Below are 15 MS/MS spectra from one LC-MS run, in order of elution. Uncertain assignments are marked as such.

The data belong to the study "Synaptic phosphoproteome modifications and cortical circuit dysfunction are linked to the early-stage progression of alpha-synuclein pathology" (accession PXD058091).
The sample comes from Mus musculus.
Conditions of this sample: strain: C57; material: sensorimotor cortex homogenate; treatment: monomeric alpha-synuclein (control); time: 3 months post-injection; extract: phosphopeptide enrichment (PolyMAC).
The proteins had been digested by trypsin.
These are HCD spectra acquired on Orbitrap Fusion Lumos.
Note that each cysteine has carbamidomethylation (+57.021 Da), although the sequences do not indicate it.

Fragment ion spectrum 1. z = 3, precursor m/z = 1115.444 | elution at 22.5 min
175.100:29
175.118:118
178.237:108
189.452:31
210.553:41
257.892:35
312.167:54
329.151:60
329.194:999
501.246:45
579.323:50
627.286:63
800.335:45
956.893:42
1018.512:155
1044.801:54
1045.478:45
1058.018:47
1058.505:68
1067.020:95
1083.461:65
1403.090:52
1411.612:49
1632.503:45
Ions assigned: y1+ at 175.118, y3-NH3+ at 312.167, y3+ at 329.194, y5+ at 501.246, b5+ at 579.323, y7-H3PO4+ at 627.286
Candidate peptides:
  LSLQHTQQNADGQEDGESERNS[Phospho]DGS[Phospho]GDPGR 20%
  LSLQHTQQNADGQEDGES[Phospho]ERNSDGS[Phospho]GDPGR 15%
  LSLQHT[Phospho]QQNADGQEDGESERNSDGS[Phospho]GDPGR 15%
  LS[Phospho]LQHTQQNADGQEDGESERNSDGS[Phospho]GDPGR 5%
The site of the modification is ambiguous.

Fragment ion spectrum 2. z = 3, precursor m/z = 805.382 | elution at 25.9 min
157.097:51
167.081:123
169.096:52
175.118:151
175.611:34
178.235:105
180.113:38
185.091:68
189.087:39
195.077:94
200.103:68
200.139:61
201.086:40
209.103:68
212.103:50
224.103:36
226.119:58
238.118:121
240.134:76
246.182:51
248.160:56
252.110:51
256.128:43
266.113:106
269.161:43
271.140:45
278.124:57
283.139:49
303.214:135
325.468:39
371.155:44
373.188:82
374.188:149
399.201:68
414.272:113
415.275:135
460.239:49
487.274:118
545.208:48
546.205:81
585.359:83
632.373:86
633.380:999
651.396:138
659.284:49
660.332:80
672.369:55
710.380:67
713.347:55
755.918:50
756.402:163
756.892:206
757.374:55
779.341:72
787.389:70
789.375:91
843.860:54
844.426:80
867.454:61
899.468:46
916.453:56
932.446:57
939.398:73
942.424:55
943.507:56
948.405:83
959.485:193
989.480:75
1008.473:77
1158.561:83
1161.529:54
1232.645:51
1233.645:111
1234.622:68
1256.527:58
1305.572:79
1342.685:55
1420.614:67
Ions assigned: y1+ at 175.118, b3+ at 200.103, b4+ at 271.140, y2+ at 303.214, b6+ at 399.201, y9+ at 844.426, y10+ at 943.507, y22-H3PO4++ at 959.485, y22++ at 1008.473
Candidate peptides:
  GAAAGAPSGSGAHGVS[Phospho]GVVGGGSAPDKR 35%
  GAAAGAPS[Phospho]GSGAHGVSGVVGGGSAPDKR 30%
  GAAAGAPSGS[Phospho]GAHGVSGVVGGGSAPDKR 20%
The site of the modification is ambiguous.
Protein match: BTB/POZ domain-containing protein KCTD8 (Kctd8, Q50H33)

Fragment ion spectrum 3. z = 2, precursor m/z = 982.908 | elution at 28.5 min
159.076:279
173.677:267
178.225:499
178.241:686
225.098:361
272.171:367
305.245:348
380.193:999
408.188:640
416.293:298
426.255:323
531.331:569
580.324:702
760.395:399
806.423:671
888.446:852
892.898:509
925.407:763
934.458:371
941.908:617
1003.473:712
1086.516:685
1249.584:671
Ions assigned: b2-H2O+ at 225.098, y3+ at 416.293, y4+ at 531.331, y6+ at 760.395, y7+ at 888.446, y8+ at 1003.473, y9-CH4SO+ at 1086.516
Candidate peptides:
  QNS[Phospho]LEYM[Oxidation]DQNDDRLK 80%
  QNSLEY[Phospho]M[Oxidation]DQNDDRLK 10%
The site of the modification is ambiguous.
Protein match: Hepatic and glial cell adhesion molecule (Hepacam, Q640R3)

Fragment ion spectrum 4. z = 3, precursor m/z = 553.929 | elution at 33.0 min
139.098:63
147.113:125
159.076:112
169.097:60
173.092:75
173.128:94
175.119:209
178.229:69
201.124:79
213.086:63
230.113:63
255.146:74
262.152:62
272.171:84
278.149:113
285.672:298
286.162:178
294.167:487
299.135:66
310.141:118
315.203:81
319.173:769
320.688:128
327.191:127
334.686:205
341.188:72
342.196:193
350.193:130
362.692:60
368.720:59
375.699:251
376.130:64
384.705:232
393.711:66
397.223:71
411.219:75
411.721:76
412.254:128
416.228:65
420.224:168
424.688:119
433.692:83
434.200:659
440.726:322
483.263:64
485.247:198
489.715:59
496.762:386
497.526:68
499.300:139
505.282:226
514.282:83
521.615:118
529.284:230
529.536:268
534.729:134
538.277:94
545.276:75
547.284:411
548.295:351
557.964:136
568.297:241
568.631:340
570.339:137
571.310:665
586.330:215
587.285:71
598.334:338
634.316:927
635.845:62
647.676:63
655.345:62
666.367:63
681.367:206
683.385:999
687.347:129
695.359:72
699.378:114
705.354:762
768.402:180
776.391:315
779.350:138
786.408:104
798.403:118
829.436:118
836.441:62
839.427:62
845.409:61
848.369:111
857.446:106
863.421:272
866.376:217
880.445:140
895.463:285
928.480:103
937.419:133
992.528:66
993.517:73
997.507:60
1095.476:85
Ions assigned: y1+ at 175.119, int SAA at 230.113, y2+ at 262.152, y3+ at 319.173, b7-H3PO4++ at 350.193, b8-H3PO4++ at 393.711, b4+ at 416.228, b8-H2O++ at 433.692, y4+ at 434.200, b5-H3PO4+ at 485.247, y5+ at 547.284, b6-H3PO4+ at 598.334, y6+ at 634.316, y7-H2O+ at 687.347, b7-H3PO4+ at 699.378, y7+ at 705.354, y8+ at 776.391, b7-H2O+ at 779.350, b8-H3PO4+ at 786.408, y9-H2O+ at 845.409, b9-H3PO4+ at 857.446, y9+ at 863.421, b8-H2O+ at 866.376, b10-H3PO4+ at 928.480, b9-H2O+ at 937.419, b11-H2O+ at 1095.476
Candidate peptides:
  SRTAS[Phospho]LTSAASIDGSR 90%
  S[Phospho]RTASLTSAASIDGSR 5%
The site of the modification is ambiguous.
Chemical formula: C62H111N22O29P
Monoisotopic mass: 1658.7625 Da
Protein match: Protein NDRG2 (Ndrg2, Q9QYG0)
Order not shown by the fragments: S1-A4, S5-T7

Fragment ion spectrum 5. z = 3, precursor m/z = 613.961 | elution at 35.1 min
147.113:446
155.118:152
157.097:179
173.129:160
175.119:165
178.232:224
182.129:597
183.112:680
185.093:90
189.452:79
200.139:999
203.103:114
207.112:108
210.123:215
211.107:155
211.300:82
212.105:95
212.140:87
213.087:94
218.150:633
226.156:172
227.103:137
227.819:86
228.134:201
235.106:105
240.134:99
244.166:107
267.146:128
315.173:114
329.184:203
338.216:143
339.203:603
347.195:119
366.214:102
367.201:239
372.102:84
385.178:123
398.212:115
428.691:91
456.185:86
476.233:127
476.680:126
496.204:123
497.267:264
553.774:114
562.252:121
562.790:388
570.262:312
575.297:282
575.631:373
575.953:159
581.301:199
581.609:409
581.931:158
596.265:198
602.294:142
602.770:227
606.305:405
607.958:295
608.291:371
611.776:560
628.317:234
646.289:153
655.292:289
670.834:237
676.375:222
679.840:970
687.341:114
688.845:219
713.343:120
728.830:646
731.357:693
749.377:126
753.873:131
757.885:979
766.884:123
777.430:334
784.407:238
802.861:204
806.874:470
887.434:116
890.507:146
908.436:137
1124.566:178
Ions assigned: y1+ at 147.113, int VG at 157.097, int SP at 185.093, a2+ at 200.139, int FS-CO at 207.112, b2-H2O+ at 210.123, b2-NH3+ at 211.107, y2+ at 218.150, b2+ at 228.134, int FS at 235.106, b3-H2O+ at 267.146, y3-H2O+ at 329.184, y3+ at 347.195, b4-H2O+ at 366.214, b4-NH3+ at 367.201, y4+ at 476.233, y11-H3PO4++ at 562.790, precursor-H3PO4+++ at 581.301, y11-H2O++ at 602.770, y12-H3PO4++ at 606.305, precursor-H2O+++ at 607.958, precursor-H2O+++ iso1 at 608.291, y11++ at 611.776, y12-H2O++ at 646.289, y12++ at 655.292, y13-H3PO4++ at 679.840, y7-H2O+ at 713.343, y13++ at 728.830, y7+ at 731.357, y15-H3PO4++ at 757.885, b15-H2O++ at 802.861, y15++ at 806.874, y11-H3PO4+ at 1124.566
Candidate peptides:
  QVGVFSPARS[Phospho]PGTEEAK 98%
Chemical formula: C76H123N22O29P
Monoisotopic mass: 1838.8564 Da
Protein match: [F-actin]-monooxygenase MICAL3 (Mical3, Q8CJ19)
Order not shown by the fragments: Q1-V2, G3-V4, P7-S10, P11-T13

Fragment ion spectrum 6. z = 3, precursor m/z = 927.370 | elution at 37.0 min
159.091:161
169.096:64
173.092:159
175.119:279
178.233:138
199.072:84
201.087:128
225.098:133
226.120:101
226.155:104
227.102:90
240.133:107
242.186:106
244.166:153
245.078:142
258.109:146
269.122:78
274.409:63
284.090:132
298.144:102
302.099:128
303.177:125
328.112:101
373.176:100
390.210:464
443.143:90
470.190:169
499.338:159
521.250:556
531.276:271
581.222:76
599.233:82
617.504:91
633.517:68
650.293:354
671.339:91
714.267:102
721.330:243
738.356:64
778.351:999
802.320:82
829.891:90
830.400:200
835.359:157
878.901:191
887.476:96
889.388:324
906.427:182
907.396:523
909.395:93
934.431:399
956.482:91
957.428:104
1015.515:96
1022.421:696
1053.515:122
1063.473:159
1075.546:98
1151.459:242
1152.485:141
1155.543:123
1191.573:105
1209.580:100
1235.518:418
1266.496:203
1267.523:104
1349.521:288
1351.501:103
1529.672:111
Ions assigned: int AE-CO at 173.092, y1+ at 175.119, int AE at 201.087, b2+ at 242.186, int DE at 245.078, int EGA at 258.109, int EGD-H2O at 284.090, int EGD at 302.099, y2+ at 303.177, y3+ at 390.210, y4+ at 521.250, y5+ at 650.293, y6+ at 721.330, y7+ at 778.351, y8-H2O+ at 889.388, y8+ at 907.396, y9+ at 1022.421, y10+ at 1151.459, y11+ at 1266.496, y12-H2O+ at 1349.521
Candidate peptides:
  KLS[Phospho]SNCSGVEGDVTDEDEGAEMSQR 30%
  KLSS[Phospho]NCSGVEGDVTDEDEGAEMSQR 25%
  KLSSNCSGVEGDVT[Phospho]DEDEGAEMSQR 20%
  KLSSNCS[Phospho]GVEGDVTDEDEGAEMSQR 15%
The site of the modification is ambiguous.
Protein match: Inactive phospholipase C-like protein 2 (Plcl2, Q8K394)

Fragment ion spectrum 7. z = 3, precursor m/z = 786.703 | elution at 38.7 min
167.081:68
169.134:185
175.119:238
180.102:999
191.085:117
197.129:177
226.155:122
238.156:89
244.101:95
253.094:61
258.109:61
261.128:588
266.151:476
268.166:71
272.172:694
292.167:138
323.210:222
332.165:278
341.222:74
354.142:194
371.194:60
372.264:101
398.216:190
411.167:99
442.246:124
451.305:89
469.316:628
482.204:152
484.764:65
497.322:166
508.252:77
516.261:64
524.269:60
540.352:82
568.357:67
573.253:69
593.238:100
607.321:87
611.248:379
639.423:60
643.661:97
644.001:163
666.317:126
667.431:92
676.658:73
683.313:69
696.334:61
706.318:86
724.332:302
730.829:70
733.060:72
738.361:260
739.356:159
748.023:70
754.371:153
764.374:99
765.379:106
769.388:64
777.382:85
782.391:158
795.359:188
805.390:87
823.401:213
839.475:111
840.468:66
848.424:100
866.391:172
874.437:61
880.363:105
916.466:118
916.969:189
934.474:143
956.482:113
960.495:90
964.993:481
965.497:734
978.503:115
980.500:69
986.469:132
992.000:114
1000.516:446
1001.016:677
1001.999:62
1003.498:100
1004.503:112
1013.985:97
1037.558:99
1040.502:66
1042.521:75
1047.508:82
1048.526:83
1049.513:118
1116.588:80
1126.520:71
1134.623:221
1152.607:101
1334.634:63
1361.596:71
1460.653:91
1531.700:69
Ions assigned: b2-CH4SO+ at 197.129, b2+ at 261.128, int APP at 266.151, b3-CH4SO+ at 268.166, int PPK at 323.210, b3+ at 332.165, y3+ at 372.264, y4-H2O+ at 451.305, y4+ at 469.316, y5+ at 540.352, y6+ at 639.423, y17-H3PO4++ at 916.466, y17-H3PO4++ iso1 at 916.969, y18-H3PO4++ at 964.993, y18-H3PO4++ iso1 at 965.497, y19-H3PO4++ at 1000.516, y19-H3PO4++ iso1 at 1001.016, y18++ at 1013.985, y10+ at 1037.558, y19-H2O++ at 1040.502, b10-H3PO4+ at 1126.520, y11+ at 1134.623
Candidate peptides:
  IM[Oxidation]APPERDMS[Phospho]PPEGDVAPPKK 90%
Chemical formula: C98H161N26O35PS2
Monoisotopic mass: 2357.0797 Da
Protein match: Capping protein inhibiting regulator of actin like (Cracdl, E9Q3M9)
Order not shown by the fragments: I1-M2, P4-S10, P12-D15, P19-K21

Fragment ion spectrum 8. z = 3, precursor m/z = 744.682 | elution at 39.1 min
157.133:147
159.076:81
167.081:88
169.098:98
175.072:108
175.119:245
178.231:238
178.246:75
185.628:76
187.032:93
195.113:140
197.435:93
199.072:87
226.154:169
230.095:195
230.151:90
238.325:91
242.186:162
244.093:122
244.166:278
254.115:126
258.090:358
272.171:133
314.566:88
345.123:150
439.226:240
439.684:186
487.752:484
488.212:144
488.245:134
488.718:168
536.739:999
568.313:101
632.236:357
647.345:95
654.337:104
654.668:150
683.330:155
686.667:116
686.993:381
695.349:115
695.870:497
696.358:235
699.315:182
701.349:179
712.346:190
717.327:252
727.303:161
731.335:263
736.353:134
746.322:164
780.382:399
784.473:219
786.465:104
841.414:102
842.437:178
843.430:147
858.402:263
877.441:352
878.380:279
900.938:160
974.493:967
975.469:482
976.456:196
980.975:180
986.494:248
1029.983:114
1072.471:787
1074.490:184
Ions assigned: b2+ at 175.072, y2-H2O+ at 226.154, y2+ at 244.166, b3-H2O+ at 254.115, int SPC at 345.123, y9-H3PO4++ at 439.226, y8++ at 439.684, y10-H3PO4++ at 487.752, y9++ at 488.212, y9++ iso1 at 488.718, y10++ at 536.739, int PCSTGE at 632.236, y7-H3PO4+ at 683.330, y8-H3PO4+ at 780.382, y9-H3PO4+ at 877.441, y8+ at 878.380, y17++ at 900.938, y10-H3PO4+ at 974.493, y18++ at 980.975, y10+ at 1072.471
Candidate peptides:
  SSPCSTGEILKPPPPSEGS[Phospho]PK 70%
  SSPCSTGEILKPPPPS[Phospho]EGSPK 15%
The site of the modification is ambiguous.
Protein match: Calmodulin-regulated spectrin-associated protein 3 (Camsap3, Q80VC9)

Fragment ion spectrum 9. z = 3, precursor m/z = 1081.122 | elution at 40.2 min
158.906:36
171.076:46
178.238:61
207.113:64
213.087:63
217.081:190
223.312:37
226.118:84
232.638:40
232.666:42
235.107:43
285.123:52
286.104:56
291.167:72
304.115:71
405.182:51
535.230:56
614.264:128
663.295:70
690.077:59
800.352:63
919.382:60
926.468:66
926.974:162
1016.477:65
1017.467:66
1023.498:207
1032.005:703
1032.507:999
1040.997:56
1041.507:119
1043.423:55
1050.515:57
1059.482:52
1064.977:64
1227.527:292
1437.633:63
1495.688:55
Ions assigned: b2+ at 217.081, b3-H2O+ at 286.104, y3+ at 291.167, b3+ at 304.115, y5+ at 535.230, y11++ at 614.264, y6+ at 663.295, y7+ at 800.352, y9+ at 1043.423, y11+ at 1227.527, y13+ at 1437.633
Candidate peptides:
  TDSFSNTASSPDATS[Phospho]PTGPLPSDQHQEDSGK 35%
  TDSFSNTASS[Phospho]PDATSPTGPLPSDQHQEDSGK 25%
  TDSFSNTASSPDATSPT[Phospho]GPLPSDQHQEDSGK 5%
  TDSFSNTAS[Phospho]SPDATSPTGPLPSDQHQEDSGK 5%
The site of the modification is ambiguous.

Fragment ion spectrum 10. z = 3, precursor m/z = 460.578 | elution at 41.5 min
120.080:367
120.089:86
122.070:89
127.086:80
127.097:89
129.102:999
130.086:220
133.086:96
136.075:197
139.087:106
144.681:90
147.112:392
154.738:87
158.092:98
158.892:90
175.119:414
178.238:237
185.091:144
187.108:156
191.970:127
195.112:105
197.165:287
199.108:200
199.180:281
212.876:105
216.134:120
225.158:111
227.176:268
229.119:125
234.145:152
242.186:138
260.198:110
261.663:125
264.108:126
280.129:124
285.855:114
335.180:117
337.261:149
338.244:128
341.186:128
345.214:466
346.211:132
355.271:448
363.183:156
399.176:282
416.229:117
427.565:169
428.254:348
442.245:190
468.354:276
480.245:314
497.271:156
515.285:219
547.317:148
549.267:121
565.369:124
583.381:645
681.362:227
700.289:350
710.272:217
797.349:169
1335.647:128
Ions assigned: y1-H2O+ at 129.102, y1-NH3+ at 130.086, y1+ at 147.112, b2-NH3+ at 225.158, b2+ at 242.186, b3-H2O+ at 337.261, b3-NH3+ at 338.244, y3+ at 345.214, b3+ at 355.271, y7++ at 399.176, y4-H3PO4+ at 428.254, b4+ at 468.354, y5-H3PO4+ at 515.285, b5-H2O+ at 565.369, b5+ at 583.381, y6+ at 700.289, y7+ at 797.349
Candidate peptides:
  KLLLDPSST[Phospho]PTK 90%
  KLLLDPSS[Phospho]TPTK 5%
The site of the modification is ambiguous.
Chemical formula: C58H103N14O22P
Monoisotopic mass: 1378.7109 Da
Protein match: Ragulator complex protein LAMTOR1 (Lamtor1, Q9CQ22)
Order not shown by the fragments: K1-L2, S7-T9, P10-T11

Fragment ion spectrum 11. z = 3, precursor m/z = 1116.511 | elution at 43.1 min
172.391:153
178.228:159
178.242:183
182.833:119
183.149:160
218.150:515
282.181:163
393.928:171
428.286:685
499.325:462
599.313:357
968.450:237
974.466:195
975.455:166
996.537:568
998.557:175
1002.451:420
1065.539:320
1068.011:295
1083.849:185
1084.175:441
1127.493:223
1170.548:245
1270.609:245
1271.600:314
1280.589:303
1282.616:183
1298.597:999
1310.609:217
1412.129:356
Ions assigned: y2+ at 218.150, int API at 282.181, y4+ at 428.286, y5+ at 499.325, y10+ at 996.537, b9+ at 1002.451, precursor-H3PO4+++ at 1083.849, precursor-H3PO4+++ iso1 at 1084.175, b11+ at 1170.548, a12+ at 1270.609, y25-NH3++ at 1271.600, b12-H2O+ at 1280.589, b12+ at 1298.597
Candidate peptides:
  SDNEETLGRPAQPPNAGESPHS[Phospho]PGVEDAPIAK 50%
  SDNEETLGRPAQPPNAGES[Phospho]PHSPGVEDAPIAK 40%
The site of the modification is ambiguous.
Protein match: LIM domain and actin-binding protein 1 (Lima1, Q9ERG0)

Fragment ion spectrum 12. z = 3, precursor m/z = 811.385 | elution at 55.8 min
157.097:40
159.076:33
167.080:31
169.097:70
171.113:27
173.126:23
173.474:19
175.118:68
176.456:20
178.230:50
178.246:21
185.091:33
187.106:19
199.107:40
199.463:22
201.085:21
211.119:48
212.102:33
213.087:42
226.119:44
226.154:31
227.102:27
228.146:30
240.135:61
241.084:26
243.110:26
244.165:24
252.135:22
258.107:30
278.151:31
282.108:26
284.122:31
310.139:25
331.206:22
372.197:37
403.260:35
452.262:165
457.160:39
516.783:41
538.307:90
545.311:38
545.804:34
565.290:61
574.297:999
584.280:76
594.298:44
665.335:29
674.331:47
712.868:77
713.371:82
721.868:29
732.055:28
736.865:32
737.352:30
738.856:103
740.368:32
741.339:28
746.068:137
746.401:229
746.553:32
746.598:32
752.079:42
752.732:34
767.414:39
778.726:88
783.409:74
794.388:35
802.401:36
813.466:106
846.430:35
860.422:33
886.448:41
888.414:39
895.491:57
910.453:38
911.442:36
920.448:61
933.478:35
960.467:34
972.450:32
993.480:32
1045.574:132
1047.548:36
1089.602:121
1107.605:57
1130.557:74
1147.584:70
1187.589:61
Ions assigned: y1+ at 175.118, b2-NH3+ at 211.119, b2+ at 228.146, int DPP at 310.139, b8++ at 452.262, int PDED at 457.160, b9++ at 516.783, b10-H2O++ at 565.290, b10++ at 574.297, y11-H3PO4++ at 594.298, b13-H3PO4++ at 712.868, b13-H3PO4++ iso1 at 713.371, precursor-H3PO4+++ at 778.726, y9-H3PO4+ at 993.480, b10-NH3+ at 1130.557, b10+ at 1147.584, y11-H3PO4+ at 1187.589
Candidate peptides:
  ARPRPLPDEDPPT[Phospho]PSIASLS[Phospho]R 30%
  ARPRPLPDEDPPT[Phospho]PSIAS[Phospho]LSR 30%
  ARPRPLPDEDPPT[Phospho]PS[Phospho]IASLSR 10%
  ARPRPLPDEDPPTPSIAS[Phospho]LS[Phospho]R 5%
The site of the modification is ambiguous.

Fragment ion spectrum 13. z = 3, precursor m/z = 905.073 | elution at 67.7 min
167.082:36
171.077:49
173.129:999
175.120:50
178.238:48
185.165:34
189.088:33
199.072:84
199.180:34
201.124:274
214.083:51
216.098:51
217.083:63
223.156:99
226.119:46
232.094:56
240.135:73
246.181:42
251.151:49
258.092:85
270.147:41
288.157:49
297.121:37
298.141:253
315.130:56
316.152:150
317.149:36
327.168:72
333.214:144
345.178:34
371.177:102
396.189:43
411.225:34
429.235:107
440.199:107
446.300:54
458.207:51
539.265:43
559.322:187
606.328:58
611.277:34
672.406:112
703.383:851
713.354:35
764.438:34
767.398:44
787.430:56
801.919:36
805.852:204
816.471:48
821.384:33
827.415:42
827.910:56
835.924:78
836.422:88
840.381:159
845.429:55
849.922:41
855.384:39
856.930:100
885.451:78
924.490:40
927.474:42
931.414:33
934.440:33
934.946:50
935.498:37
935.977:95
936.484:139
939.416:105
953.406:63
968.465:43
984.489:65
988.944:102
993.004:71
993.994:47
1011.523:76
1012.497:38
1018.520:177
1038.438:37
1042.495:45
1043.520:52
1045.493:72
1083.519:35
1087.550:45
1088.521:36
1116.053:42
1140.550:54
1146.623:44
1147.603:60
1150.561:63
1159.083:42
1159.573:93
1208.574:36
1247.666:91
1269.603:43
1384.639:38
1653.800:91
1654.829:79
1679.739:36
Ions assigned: a2+ at 173.129, b2+ at 201.124, int SGS-H2O at 214.083, int SGS at 232.094, y2+ at 246.181, b3-H2O+ at 270.147, b3+ at 288.157, int DSI-H2O at 298.141, int DSI at 316.152, int TNT at 317.149, b4-H2O+ at 327.168, y3+ at 333.214, b4+ at 345.178, int IPC at 371.177, y4+ at 446.300, int SIPC at 458.207, y5+ at 606.328, y6+ at 703.383, y7+ at 816.471, y17-H3PO4++ at 934.440, y17-H3PO4++ iso1 at 934.946, y9+ at 1018.520, y10+ at 1146.623, y11+ at 1247.666
Candidate peptides:
  SLSGSTNTVS[Phospho]S[Phospho]EGVTKDSIPCLSVK 20%
  SLSGS[Phospho]TNTVSS[Phospho]EGVTKDSIPCLSVK 10%
  SLSGS[Phospho]TNT[Phospho]VSSEGVTKDSIPCLSVK 10%
  SLSGS[Phospho]TNTVS[Phospho]SEGVTKDSIPCLSVK 10%
The site of the modification is ambiguous.

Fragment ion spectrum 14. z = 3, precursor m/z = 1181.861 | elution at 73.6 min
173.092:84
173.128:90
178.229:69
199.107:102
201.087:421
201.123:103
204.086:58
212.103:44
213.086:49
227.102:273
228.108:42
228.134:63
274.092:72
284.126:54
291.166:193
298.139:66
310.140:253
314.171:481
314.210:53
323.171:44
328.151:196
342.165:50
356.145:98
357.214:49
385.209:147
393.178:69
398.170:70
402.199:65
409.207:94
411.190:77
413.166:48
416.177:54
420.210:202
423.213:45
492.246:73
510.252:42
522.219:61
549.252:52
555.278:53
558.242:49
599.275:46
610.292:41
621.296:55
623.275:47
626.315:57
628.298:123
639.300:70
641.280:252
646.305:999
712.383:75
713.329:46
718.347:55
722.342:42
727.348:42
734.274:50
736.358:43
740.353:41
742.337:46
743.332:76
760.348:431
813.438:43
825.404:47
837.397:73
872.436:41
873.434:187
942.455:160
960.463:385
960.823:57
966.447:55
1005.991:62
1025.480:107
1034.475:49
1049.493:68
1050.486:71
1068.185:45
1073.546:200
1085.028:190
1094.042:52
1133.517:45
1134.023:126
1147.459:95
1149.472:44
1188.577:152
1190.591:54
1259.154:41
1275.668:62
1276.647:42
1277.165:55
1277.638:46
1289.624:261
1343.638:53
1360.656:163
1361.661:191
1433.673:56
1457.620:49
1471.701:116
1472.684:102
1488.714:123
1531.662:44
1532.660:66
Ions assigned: a2+ at 173.092, int TV-CO at 173.128, int PE-CO at 199.107, b2+ at 201.087, int TV at 201.123, int NP at 212.103, int PE at 227.102, int VQ at 228.134, y3+ at 291.166, int APE at 298.139, int PET-H2O at 310.140, b3+ at 314.171, int LSL at 314.210, int PET at 328.151, int PEE at 356.145, a4+ at 357.214, b4+ at 385.209, y4-H2O+ at 402.199, int PEEG at 413.166, int QATD at 416.177, y4+ at 420.210, y5+ at 549.252, int PETVQ at 555.278, int PETTE at 558.242, int PETVQA at 626.315, y6-H2O+ at 628.298, y6+ at 646.305, y7-H2O+ at 742.337, y7+ at 760.348, y8+ at 873.434, y9+ at 960.463, b10-H3PO4+ at 1025.480, y10+ at 1073.546, y11+ at 1188.577, y12+ at 1289.624, y13-NH3+ at 1343.638, y13+ at 1360.656, y13+ iso1 at 1361.661, y14-NH3+ at 1471.701, y14+ at 1488.714, y27++ at 1531.662
Candidate peptides:
  AELAPETTET[Phospho]PVET[Phospho]PETVQATDLSLNPEEGSK 40%
  AELAPETT[Phospho]ETPVET[Phospho]PETVQATDLSLNPEEGSK 25%
  AELAPET[Phospho]TETPVET[Phospho]PETVQATDLSLNPEEGSK 20%
The site of the modification is ambiguous.
Protein match: Proline-rich transmembrane protein 2 (Prrt2, E9PUL5)

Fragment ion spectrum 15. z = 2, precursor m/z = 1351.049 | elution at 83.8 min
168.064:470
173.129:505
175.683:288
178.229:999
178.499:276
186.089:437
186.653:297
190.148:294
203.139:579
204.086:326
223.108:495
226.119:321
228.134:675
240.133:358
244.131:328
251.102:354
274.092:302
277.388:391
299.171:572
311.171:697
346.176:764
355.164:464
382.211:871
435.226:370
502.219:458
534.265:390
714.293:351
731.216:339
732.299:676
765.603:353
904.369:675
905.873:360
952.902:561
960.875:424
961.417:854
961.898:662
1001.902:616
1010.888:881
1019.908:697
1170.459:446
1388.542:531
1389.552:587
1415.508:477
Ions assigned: y2+ at 203.139, b2-H2O+ at 226.119, b2+ at 244.131, int NAI at 299.171, int PVN at 311.171, b3-H2O+ at 355.164, int PVNA at 382.211, y4-H2O+ at 435.226, b4+ at 502.219, b6-H2O+ at 714.293, b6+ at 732.299, b13-H3PO4+ at 1388.542, b13-H3PO4+ iso1 at 1389.552, b12+ at 1415.508
Candidate peptides:
  DKEETEGNES[Phospho]SEATS[Phospho]PVNAIYSLA 20%
  DKEETEGNES[Phospho]SEATSPVNAIYS[Phospho]LA 15%
  DKEETEGNESSEATS[Phospho]PVNAIYS[Phospho]LA 15%
  DKEETEGNESS[Phospho]EATS[Phospho]PVNAIYSLA 10%
The site of the modification is ambiguous.